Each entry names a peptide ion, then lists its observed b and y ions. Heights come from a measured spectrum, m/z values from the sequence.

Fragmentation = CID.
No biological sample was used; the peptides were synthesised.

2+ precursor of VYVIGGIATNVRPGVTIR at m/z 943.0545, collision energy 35
```
263.14 : 1 "b2+"
288.20 : 1 "y2+"
362.21 : 23 "b3+"
389.25 : 13 "y3+"
475.29 : 5 "b4+"
488.32 : 4 "y4+"
532.31 : 8 "b5+"
589.33 : 14 "b6+"
592.35 : 13 "y11++"
622.36 : 4 "b12++"
642.39 : 100 "y6+"
648.89 : 26 "y12++"
677.40 : 12 "y13++"
699.40 : 4 "b14++"
702.42 : 7 "b7+"
705.91 : 20 "y14++"
748.93 : 15 "b15++"
762.45 : 42 "y15++"
773.46 : 19 "b8+"
798.49 : 6 "y7+"
799.46 : 11 "b16++"
874.50 : 8 "b9+"
893.52 : 1 "y17++"
897.56 : 10 "y8+"
988.55 : 4 "b10+"
1011.61 : 11 "y9+"
1087.61 : 8 "b11+"
1112.65 : 3 "y10+"
1183.69 : 8 "y11+"
1243.72 : 78 "b12+"
1296.77 : 1 "y12+"
1353.80 : 4 "y13+"
1410.82 : 8 "y14+"
1496.86 : 10 "b15+"
1523.90 : 10 "y15+"
1597.91 : 7 "b16+"
1710.99 : 46 "b17+"
```

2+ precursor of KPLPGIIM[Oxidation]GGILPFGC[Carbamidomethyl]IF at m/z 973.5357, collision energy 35
```
279.17 : 1 "y2+"
339.24 : 3 "b3+"
436.29 : 1 "b4+"
439.20 : 1 "y3+"
462.27 : 5 "b9++"
493.31 : 1 "b5+"
496.22 : 3 "y4+"
547.33 : 3 "b11++"
603.87 : 1 "b12++"
606.40 : 4 "b6+"
643.29 : 1 "y5+"
652.39 : 1 "b13++"
719.48 : 7 "b7+"
725.93 : 3 "b14++"
740.34 : 85 "y6+"
754.44 : 6 "b15++"
834.45 : 33 "b16++"
853.43 : 21 "y7+"
866.52 : 5 "b8+"
891.00 : 59 "b17++"
923.54 : 2 "b9+"
980.56 : 1 "b10+"
1023.53 : 1 "y9+"
1080.55 : 3 "y10+"
1093.64 : 17 "b11+"
1206.73 : 100 "b12+"
1227.59 : 4 "y11+"
1303.78 : 1 "b13+"
1340.67 : 2 "y12+"
1450.85 : 8 "b14+"
1453.76 : 1 "y13+"
1507.87 : 2 "b15+"
1510.78 : 1 "y14+"
1607.83 : 7 "y15+"
1667.90 : 1 "b16+"
1720.92 : 1 "y16+"
```

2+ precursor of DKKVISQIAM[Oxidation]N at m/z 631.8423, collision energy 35
```
244.13 : 7 "b2+"
280.10 : 27 "y2+"
336.21 : 1 "b6++"
351.13 : 32 "y3+"
372.22 : 8 "b3+"
400.24 : 7 "b7++"
456.78 : 4 "b8++"
464.22 : 21 "y4+"
471.29 : 25 "b4+"
492.30 : 5 "b9++"
510.28 : 2 "y9++"
565.82 : 50 "b10++"
574.33 : 50 "y10++"
584.38 : 100 "b5+"
592.28 : 18 "y5+"
671.41 : 14 "b6+"
679.31 : 69 "y6+"
792.39 : 24 "y7+"
799.47 : 29 "b7+"
891.46 : 12 "y8+"
912.55 : 62 "b8+"
983.59 : 40 "b9+"
1019.56 : 17 "y9+"
1130.62 : 4 "b10+"
```

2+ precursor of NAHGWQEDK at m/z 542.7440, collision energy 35
```
186.09 : 1 "b2+"
260.12 : 1 "y4++"
262.14 : 7 "y2+"
323.15 : 6 "b3+"
353.16 : 1 "y5++"
380.17 : 3 "b4+"
391.18 : 1 "y3+"
412.18 : 1 "b7++"
450.20 : 100 "y7++"
469.69 : 2 "b8++"
485.72 : 8 "y8++"
519.24 : 3 "y4+"
566.25 : 3 "b5+"
694.31 : 3 "b6+"
705.32 : 5 "y5+"
762.34 : 26 "y6+"
823.35 : 10 "b7+"
899.40 : 9 "y7+"
938.38 : 8 "b8+"
970.44 : 1 "y8+"
```

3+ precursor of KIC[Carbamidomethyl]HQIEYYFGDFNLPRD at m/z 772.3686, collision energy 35
```
242.19 : 1 "b2+"
270.14 : 1 "b4++"
290.15 : 2 "y2+"
334.17 : 1 "b5++"
381.20 : 5 "y6++"
387.20 : 27 "y3+"
402.22 : 1 "b3+"
455.23 : 8 "b7++"
467.22 : 1 "y8++"
500.28 : 10 "y4+"
536.77 : 14 "b8++"
539.28 : 5 "b4+"
540.76 : 7 "y9++"
614.33 : 13 "y5+"
618.30 : 42 "b9++"
622.29 : 8 "y10++"
667.33 : 8 "b5+"
691.83 : 56 "b10++"
720.34 : 16 "b11++"
761.39 : 19 "y6+"
768.34 : 1 "y12++"
777.86 : 1 "b12++"
780.42 : 3 "b6+"
851.39 : 16 "b13++"
876.42 : 11 "y7+"
908.41 : 21 "b14++"
909.46 : 9 "b7+"
933.44 : 38 "y8+"
957.44 : 5 "y15++"
964.95 : 100 "b15++"
1013.48 : 10 "b16++"
1037.46 : 11 "y16++"
1072.52 : 6 "b8+"
1080.51 : 21 "y9+"
1091.53 : 2 "b17++"
1094.00 : 7 "y17++"
1235.59 : 4 "b9+"
1243.57 : 9 "y10+"
1382.66 : 1 "b10+"
1406.64 : 1 "y11+"
1439.68 : 1 "b11+"
1535.68 : 1 "y12+"
```

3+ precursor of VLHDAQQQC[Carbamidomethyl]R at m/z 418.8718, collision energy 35
```
168.08 : 2 "y2++"
175.12 : 21 "y1+"
213.16 : 2 "b2+"
232.11 : 9 "y3++"
296.14 : 21 "y4++"
332.67 : 44 "b6++"
335.15 : 59 "y2+"
350.22 : 11 "b3+"
360.17 : 8 "y5++"
395.68 : 13 "y6++"
396.70 : 81 "b7++"
453.20 : 2 "y7++"
460.73 : 25 "b8++"
463.21 : 100 "y3+"
465.25 : 18 "b4+"
521.73 : 11 "y8++"
536.28 : 41 "b5+"
578.27 : 8 "y9++"
591.27 : 46 "y4+"
664.34 : 28 "b6+"
792.40 : 5 "b7+"
```

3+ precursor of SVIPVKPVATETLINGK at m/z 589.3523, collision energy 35
```
187.11 : 4 "b2+"
204.13 : 1 "y2+"
216.13 : 1 "y4++"
272.68 : 1 "y5++"
300.19 : 11 "b3+"
318.18 : 2 "y3+"
323.20 : 1 "y6++"
361.23 : 1 "b7++"
387.72 : 1 "y7++"
397.24 : 1 "b4+"
410.77 : 1 "b8++"
431.26 : 7 "y4+"
438.25 : 2 "y8++"
446.29 : 1 "b9++"
496.31 : 1 "b5+"
496.81 : 1 "b10++"
523.30 : 1 "y10++"
544.35 : 3 "y5+"
561.33 : 3 "b11++"
611.86 : 3 "b12++"
624.41 : 1 "b6+"
645.39 : 5 "y6+"
668.40 : 6 "b13++"
685.41 : 1 "y13++"
721.46 : 1 "b7+"
724.94 : 27 "b14++"
733.93 : 100 "y14++"
774.44 : 2 "y7+"
781.96 : 5 "b15++"
810.47 : 1 "b16++"
820.53 : 1 "b8+"
875.48 : 1 "y8+"
891.57 : 1 "b9+"
946.52 : 1 "y9+"
992.61 : 1 "b10+"
1045.59 : 1 "y10+"
1121.66 : 1 "b11+"
1142.64 : 1 "y11+"
1222.70 : 1 "b12+"
```

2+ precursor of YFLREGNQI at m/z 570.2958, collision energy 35
```
260.16 : 7 "y2+"
290.67 : 1 "b4++"
311.14 : 43 "b2+"
355.19 : 1 "b5++"
374.20 : 4 "y3+"
415.23 : 2 "y7++"
424.22 : 12 "b3+"
431.22 : 5 "y4+"
440.72 : 9 "b7++"
488.76 : 9 "y8++"
504.75 : 100 "b8++"
560.27 : 11 "y5+"
580.32 : 29 "b4+"
709.37 : 15 "b5+"
716.37 : 34 "y6+"
766.39 : 13 "b6+"
829.45 : 78 "y7+"
880.43 : 25 "b7+"
976.52 : 4 "y8+"
1008.49 : 10 "b8+"
```

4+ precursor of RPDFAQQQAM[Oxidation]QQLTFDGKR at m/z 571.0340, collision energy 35
```
175.12 : 2 "y1+"
180.62 : 1 "y3++"
185.10 : 2 "b3++"
208.12 : 1 "y5+++"
238.13 : 2 "y4++"
254.16 : 5 "b2+"
279.49 : 1 "y7+++"
294.15 : 16 "b5++"
303.21 : 2 "y2+"
322.18 : 1 "y8+++"
358.18 : 28 "b6++"
360.24 : 2 "y3+"
362.19 : 1 "y6++"
364.86 : 1 "y9+++"
369.19 : 6 "b3+"
413.88 : 11 "y10+++"
418.73 : 1 "y7++"
422.21 : 44 "b7++"
437.56 : 9 "y11+++"
475.26 : 3 "y4+"
480.24 : 12 "y12+++"
482.76 : 5 "y8++"
486.24 : 47 "b8++"
516.26 : 18 "b4+"
521.76 : 29 "b9++"
522.93 : 9 "y13+++"
546.79 : 11 "y9++"
565.61 : 1 "y14+++"
587.29 : 34 "b5+"
589.29 : 5 "y15+++"
595.27 : 4 "b10++"
620.31 : 48 "y10++"
622.33 : 3 "y5+"
638.32 : 3 "y16+++"
655.83 : 74 "y11++"
659.30 : 4 "b11++"
676.66 : 4 "y17+++"
709.01 : 2 "y18+++"
715.35 : 24 "b6+"
719.86 : 100 "y12++"
723.33 : 4 "b12++"
723.38 : 4 "y6+"
779.88 : 2 "b13++"
783.89 : 70 "y13++"
830.40 : 7 "b14++"
836.46 : 1 "y7+"
843.41 : 6 "b7+"
847.92 : 7 "y14++"
883.44 : 1 "y15++"
964.52 : 1 "y8+"
971.47 : 2 "b8+"
1014.48 : 1 "y17++"
1042.51 : 1 "b9+"
1189.54 : 1 "b10+"
```

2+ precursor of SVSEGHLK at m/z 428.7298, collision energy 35
```
147.11 : 1 "y1+"
187.11 : 17 "b2+"
260.20 : 3 "y2+"
274.14 : 2 "b3+"
292.16 : 1 "y5++"
299.14 : 1 "b6++"
335.68 : 16 "y6++"
355.68 : 1 "b7++"
385.21 : 5 "y7++"
397.26 : 1 "y3+"
403.18 : 1 "b4+"
454.28 : 6 "y4+"
460.20 : 1 "b5+"
583.32 : 5 "y5+"
597.26 : 3 "b6+"
670.35 : 100 "y6+"
710.35 : 3 "b7+"
769.42 : 1 "y7+"
```

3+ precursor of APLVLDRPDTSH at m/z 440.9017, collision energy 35
```
156.08 : 4 "y1+"
169.10 : 5 "b2+"
230.10 : 1 "y4++"
243.11 : 1 "y2+"
278.62 : 1 "y5++"
282.18 : 5 "b3+"
344.16 : 2 "y3+"
356.67 : 5 "y6++"
381.25 : 6 "b4+"
383.23 : 3 "b7++"
414.19 : 13 "y7++"
431.76 : 1 "b8++"
459.18 : 1 "y4+"
470.73 : 63 "y8++"
489.27 : 1 "b9++"
494.33 : 2 "b5+"
520.26 : 39 "y9++"
539.80 : 1 "b10++"
556.24 : 2 "y5+"
576.80 : 100 "y10++"
583.31 : 2 "b11++"
609.36 : 1 "b6+"
625.33 : 6 "y11++"
712.34 : 1 "y6+"
765.46 : 1 "b7+"
827.36 : 1 "y7+"
862.51 : 1 "b8+"
940.45 : 1 "y8+"
1039.52 : 1 "y9+"
1078.59 : 1 "b10+"
```

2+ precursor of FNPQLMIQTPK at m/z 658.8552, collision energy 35
```
244.17 : 12 "y2+"
262.12 : 6 "b2+"
345.21 : 1 "y3+"
359.17 : 4 "b3+"
359.20 : 4 "y6++"
473.27 : 3 "y4+"
487.23 : 2 "b4+"
528.30 : 14 "y9++"
585.32 : 8 "y10++"
586.36 : 6 "y5+"
600.31 : 3 "b5+"
717.40 : 2 "y6+"
731.35 : 1 "b6+"
830.48 : 3 "y7+"
844.44 : 1 "b7+"
958.54 : 6 "y8+"
972.50 : 1 "b8+"
1055.59 : 100 "y9+"
1073.54 : 3 "b9+"
1169.63 : 8 "y10+"
1170.60 : 5 "b10+"
```

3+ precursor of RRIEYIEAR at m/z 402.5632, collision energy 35
```
157.11 : 3 "b2++"
175.12 : 17 "y1+"
188.10 : 1 "y3++"
213.65 : 1 "b3++"
244.65 : 1 "y4++"
246.16 : 72 "y2+"
278.17 : 22 "b4++"
313.21 : 2 "b2+"
326.18 : 1 "y5++"
359.70 : 9 "b5++"
375.20 : 15 "y3+"
416.25 : 9 "b6++"
426.29 : 1 "b3+"
447.24 : 1 "y7++"
480.77 : 100 "b7++"
488.28 : 9 "y4+"
516.29 : 13 "b8++"
525.29 : 11 "y8++"
555.34 : 1 "b4+"
651.35 : 8 "y5+"
718.40 : 1 "b5+"
780.39 : 1 "y6+"
831.48 : 1 "b6+"
893.47 : 1 "y7+"
1031.56 : 1 "b8+"
```